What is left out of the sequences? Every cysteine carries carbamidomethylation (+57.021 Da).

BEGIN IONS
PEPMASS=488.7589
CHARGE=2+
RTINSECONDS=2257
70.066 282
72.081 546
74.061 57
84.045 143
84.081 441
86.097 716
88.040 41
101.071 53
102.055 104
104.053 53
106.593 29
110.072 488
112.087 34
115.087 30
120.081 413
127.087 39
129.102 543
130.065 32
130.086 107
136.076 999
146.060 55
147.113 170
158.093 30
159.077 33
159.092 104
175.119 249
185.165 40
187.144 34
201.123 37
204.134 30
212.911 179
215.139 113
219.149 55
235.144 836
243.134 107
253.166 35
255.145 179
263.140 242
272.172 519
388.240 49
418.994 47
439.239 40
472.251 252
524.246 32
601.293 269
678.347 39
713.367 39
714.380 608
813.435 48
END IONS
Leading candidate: YVLEAEPR (prob. 0.99)
Mods: none; Molecular formula: C44H69N11O14; Intensity explained: 65%; Cleavages seen: 5 of 7; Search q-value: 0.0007; Protein's organism: Dreissena polymorpha; Observed mass: 975.503 Da; Residues whose order the peaks leave open: Y1-V2, A5-E6
Explained peaks: 70.066 -> imm(P), 72.081 -> imm(V), 84.045 -> imm(E-H2O), 86.097 -> imm(L/I), 102.055 -> imm(E), 112.087 -> imm(R-NH3), 136.076 -> imm(Y), 158.093 -> y1-NH3, 175.119 -> y1, 215.139 -> LE-CO internal, 235.144 -> a2, 243.134 -> LE internal, 255.145 -> y2-NH3, 263.140 -> b2, 272.172 -> y2, 472.251 -> y4, 601.293 -> y5, 714.380 -> y6

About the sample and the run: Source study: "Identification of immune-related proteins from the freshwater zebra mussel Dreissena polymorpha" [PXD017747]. The sample analysed here came from Dreissena polymorpha. Digestion of the proteins employed trypsin. Which instrument? Q Exactive HF.